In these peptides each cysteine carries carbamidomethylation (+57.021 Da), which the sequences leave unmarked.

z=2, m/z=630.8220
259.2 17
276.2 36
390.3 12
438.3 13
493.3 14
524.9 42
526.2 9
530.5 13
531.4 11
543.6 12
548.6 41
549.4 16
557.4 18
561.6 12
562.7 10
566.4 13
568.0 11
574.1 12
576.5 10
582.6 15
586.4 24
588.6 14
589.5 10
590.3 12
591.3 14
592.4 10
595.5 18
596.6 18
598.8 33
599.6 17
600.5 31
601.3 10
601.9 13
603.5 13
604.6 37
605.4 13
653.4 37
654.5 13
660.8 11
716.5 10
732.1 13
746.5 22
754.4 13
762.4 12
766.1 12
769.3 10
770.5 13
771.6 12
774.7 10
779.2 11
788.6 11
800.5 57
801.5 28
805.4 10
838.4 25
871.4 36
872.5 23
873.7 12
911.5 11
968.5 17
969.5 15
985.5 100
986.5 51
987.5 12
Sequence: FQNAFSQYKK, 0.99
Modifications: none; Monoisotopic mass: 1259.6299 Da; Mass error: -0.3 ppm; Explained intensity: 38%; Bonds covered: 7 of 9
Peak annotations:
438.3 → y3+
566.4 → y4+
653.4 → y5+
800.5 → y6+
871.4 → y7+
985.5 → y8+
493.3 → y8++
557.4 → y9++
276.2 → b2+
390.3 → b3+
259.2 → b2-NH3+
590.3 → b5-H2O+
591.3 → b5-NH3+
805.4 → b7-H2O+
968.5 → b8-H2O+
654.5 → y5+ 13C
801.5 → y6+ 13C
872.5 → y7+ 13C

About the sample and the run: Species sampled: Bos taurus. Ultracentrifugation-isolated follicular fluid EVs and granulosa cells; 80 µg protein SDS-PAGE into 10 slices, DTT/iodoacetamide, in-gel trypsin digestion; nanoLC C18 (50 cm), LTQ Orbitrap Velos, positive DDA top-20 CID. Experimental condition: material: follicular fluid extracellular vesicles; setting: small antral follicles 3-6 mm; extract: SDS-PAGE 10 bands, in-gel trypsin digest. Digestion protease: trypsin. The spectra were recorded on LTQ Orbitrap Velos. Expect fragment mass errors of up to 0.5 m/z.